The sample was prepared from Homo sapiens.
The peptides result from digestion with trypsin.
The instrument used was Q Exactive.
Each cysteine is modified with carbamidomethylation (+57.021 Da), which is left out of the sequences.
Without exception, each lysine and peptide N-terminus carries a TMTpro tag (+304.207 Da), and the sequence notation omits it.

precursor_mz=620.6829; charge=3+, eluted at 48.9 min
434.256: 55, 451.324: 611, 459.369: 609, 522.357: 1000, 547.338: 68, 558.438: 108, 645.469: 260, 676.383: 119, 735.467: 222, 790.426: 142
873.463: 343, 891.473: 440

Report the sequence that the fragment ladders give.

The neutral mass of the precursor (m/z 620.6829, 3+) is 1859.027 Da.

Stepping through the y ions from the C-terminus, beginning from water plus a proton (19.018):
y1 451.324: +432.306 = K(+304.21)
y2 522.357: +71.033 = A
y4 735.467: +213.110 = a gap that may be G + R, or N + V (this step gives no order)
Step from the final y ion to the whole peptide (MH+): 1124.57 = a gap, not read here

Stepping through the b ions from the N-terminus, beginning from a proton (1.007):
b1 434.256: +433.249 = E with the terminal +304.21
b2 547.338: +113.082 = L/I
b3 676.383: +129.045 = E
b4 790.426: +114.043 = N
b5 891.473: +101.047 = T

b 891.473 plus y 735.467 differs from the neutral mass plus two protons by 234.10 = a gap that may be A + Y, or F + S, or H + P (this step gives no order)

Putting the steps together: ELENT[234.10][213.110]AK. This is not a full sequence. L is written for L/I.

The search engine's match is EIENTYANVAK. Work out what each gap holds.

YA weighs 234.100, for the gap of 234.10.
NV weighs 213.111, for the gap of 213.110.
The whole peptide comes to 1859.029 Da, against 1859.027 measured.

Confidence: 0.99
Identified fragments: 434.26 is b1, 451.32 is y1, 522.36 is y2, 547.34 is b2, 676.38 is b3, 735.47 is y4, 790.43 is b4, 873.46 is b5-H2O, 891.47 is b5